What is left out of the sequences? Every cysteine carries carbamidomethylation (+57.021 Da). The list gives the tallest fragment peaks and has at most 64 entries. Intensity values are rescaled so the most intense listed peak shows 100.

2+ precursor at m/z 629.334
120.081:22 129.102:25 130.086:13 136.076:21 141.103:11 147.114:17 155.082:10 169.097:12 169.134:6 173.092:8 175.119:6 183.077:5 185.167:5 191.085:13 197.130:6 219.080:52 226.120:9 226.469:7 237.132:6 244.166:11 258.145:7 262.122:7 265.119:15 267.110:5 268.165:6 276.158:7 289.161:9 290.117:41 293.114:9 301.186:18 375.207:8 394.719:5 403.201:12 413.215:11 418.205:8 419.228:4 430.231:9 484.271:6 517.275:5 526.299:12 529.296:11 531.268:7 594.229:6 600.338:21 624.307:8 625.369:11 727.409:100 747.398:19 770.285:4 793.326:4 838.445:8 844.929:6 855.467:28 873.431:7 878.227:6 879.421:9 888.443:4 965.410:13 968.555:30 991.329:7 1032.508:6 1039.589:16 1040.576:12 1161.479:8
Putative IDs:
  M(ox)AALQPLVEGGR (confidence 0.99)
Modifications: oxidation on M1
Theoretical neutral mass: 1256.6547 Da
Share of listed intensity explained: 44%
Observed mass: 1256.653 Da
Fragment matches:
m/z 175.119: y1+
m/z 289.161: y3+
m/z 418.205: y4+
m/z 517.275: y5+
m/z 727.409: y7+
m/z 855.467: y8+
m/z 968.555: y9+
m/z 1039.589: y10+
m/z 219.080: b2+
m/z 290.117: b3+
m/z 403.201: b4+
m/z 838.445: y8-NH3+
m/z 419.228: y8-H2O++
m/z 155.082: b2-CH4SO+
m/z 226.120: b3-CH4SO+
m/z 191.085: a2+
m/z 262.122: a3+
m/z 375.207: a4+

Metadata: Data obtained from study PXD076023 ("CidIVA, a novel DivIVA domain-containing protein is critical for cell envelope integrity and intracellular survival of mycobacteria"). Sample conditions: organism: Mycobacterium smegmatis; material: cell lysate immunoprecipitate; treatment: anti-FLAG pull-down; time: 12 h growth. Digest: trypsin. How were the spectra acquired? On orbitrap, using HCD.